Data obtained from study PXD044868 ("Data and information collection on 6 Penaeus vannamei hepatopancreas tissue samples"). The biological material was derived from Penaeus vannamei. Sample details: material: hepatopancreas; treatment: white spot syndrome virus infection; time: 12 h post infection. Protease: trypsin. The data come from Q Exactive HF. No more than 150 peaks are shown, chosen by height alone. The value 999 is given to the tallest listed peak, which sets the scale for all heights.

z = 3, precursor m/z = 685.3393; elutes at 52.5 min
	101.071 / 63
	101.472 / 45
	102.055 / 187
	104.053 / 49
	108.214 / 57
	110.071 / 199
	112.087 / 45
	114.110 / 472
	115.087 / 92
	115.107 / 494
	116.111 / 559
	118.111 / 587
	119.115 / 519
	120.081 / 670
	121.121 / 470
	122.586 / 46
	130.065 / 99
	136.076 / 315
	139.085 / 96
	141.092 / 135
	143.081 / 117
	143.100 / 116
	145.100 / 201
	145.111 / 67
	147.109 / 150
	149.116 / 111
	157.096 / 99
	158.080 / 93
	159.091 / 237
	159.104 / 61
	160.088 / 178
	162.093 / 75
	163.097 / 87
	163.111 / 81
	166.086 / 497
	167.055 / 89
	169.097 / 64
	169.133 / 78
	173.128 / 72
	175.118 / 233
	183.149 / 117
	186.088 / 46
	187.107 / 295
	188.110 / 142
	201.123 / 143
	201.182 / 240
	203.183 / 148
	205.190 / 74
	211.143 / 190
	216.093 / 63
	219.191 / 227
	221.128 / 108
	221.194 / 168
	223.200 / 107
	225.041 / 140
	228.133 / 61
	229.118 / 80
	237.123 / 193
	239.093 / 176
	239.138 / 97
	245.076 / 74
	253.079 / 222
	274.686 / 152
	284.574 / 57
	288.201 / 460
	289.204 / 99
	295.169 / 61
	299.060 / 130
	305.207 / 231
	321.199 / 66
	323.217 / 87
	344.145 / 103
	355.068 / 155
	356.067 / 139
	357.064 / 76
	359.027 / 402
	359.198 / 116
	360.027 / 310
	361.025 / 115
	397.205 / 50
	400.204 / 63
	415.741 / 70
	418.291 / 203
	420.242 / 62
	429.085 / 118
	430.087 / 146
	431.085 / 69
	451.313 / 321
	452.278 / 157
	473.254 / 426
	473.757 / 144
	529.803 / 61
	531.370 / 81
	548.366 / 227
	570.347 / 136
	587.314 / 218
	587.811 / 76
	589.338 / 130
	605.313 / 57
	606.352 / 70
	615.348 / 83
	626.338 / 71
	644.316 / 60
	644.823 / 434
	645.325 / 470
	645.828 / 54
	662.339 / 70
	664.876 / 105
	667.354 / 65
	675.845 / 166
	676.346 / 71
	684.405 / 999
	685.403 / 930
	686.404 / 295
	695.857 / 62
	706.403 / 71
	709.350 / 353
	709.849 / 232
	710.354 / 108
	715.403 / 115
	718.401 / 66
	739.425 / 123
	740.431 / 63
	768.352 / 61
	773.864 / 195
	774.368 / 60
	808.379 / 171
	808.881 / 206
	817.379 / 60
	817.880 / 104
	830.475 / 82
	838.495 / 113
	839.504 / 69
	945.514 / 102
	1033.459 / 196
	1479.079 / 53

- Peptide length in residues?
  15 residues.

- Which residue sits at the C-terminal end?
  Phenylalanine (F).

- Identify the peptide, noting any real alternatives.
  #1 [iTRAQ8plex]-FHQLDIDDEESIAAF (0.99)

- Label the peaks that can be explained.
  101.071: imm(Q)
102.055: imm(E)
110.071: imm(H)
114.110: reporter
115.107: reporter
116.111: reporter
118.111: reporter
119.115: reporter
121.121: reporter
166.086: y1
237.123: y2
295.169: b2++
344.145: int(DID)
359.198: b3++
415.741: b4++
452.278: b1
473.254: b5++
473.757: b5++ isotope
529.803: b6++
587.314: b7++
587.811: b7++ isotope
589.338: b2
644.823: b8++
645.325: b8++ isotope
645.828: b8++ 2nd isotope
709.350: b9++
709.849: b9++ isotope
710.354: b9++ 2nd isotope
773.864: b10++
774.368: b10++ isotope
808.379: b11-H2O++
808.881: b11-NH3++
817.379: b11++
817.880: b11++ isotope
830.475: b4
945.514: b5